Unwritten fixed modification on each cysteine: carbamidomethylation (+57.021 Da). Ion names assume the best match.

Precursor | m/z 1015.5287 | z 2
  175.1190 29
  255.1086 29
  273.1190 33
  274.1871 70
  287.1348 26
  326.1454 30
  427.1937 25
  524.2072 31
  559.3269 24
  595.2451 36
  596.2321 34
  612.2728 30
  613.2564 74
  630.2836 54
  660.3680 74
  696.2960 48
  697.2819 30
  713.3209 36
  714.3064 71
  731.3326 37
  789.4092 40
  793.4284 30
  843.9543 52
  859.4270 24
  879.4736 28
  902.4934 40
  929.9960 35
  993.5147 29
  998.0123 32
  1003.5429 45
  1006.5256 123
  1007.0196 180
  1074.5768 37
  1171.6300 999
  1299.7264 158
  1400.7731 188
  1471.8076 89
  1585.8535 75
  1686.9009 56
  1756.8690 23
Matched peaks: 175.12 y1 +R, 274.19 y2 +V, 660.37 y6, 789.41 y7 +E, 902.49 y8 +L, 1003.54 y9 +T, 1074.58 y10 +A, 1171.63 y11 +P, 1299.73 y12 +K, 1400.77 y13 +T, 1471.81 y14 +A, 1585.85 y15 +N, 793.43 y15^2, 1686.90 y16 +T, 843.95 y16^2, 879.47 y17^2 +A, 930.00 y18^2 +T, 273.12 b3 +GNT, 630.28 b7, 731.33 b8 +T, 859.43 b9 +K, 1756.87 b18, 255.11 b3-18, 326.15 b4-18, 427.19 b5-18, 612.27 b7-18, 613.26 b7-17, 713.32 b8-18, 714.31 b8-17, 1006.53 parent-18^2, 1007.02 parent-17^2, 287.13 int. NTA
Best candidate: GNTATNATKPATLETGVEVR
Chance of being right: 99%
Mods: none; Chemical formula: C84H144N26O32; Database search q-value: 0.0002; Taxon: Segatella baroniae; Residues whose order the peaks leave open: G1-N2, T15-E18

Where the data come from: Source species: Segatella baroniae B14. Prevotella bryantii B14 was grown anaerobically with or without monensin (ethanol vehicle control) and sampled over 72 h for label-free proteomics. The design compares monensin-treated and control cultures across time points, with triplicate cultures. The sample: strain: B14; material: cells; medium: M2-B. Digested with trypsin. These are HCD spectra acquired on Q Exactive HF.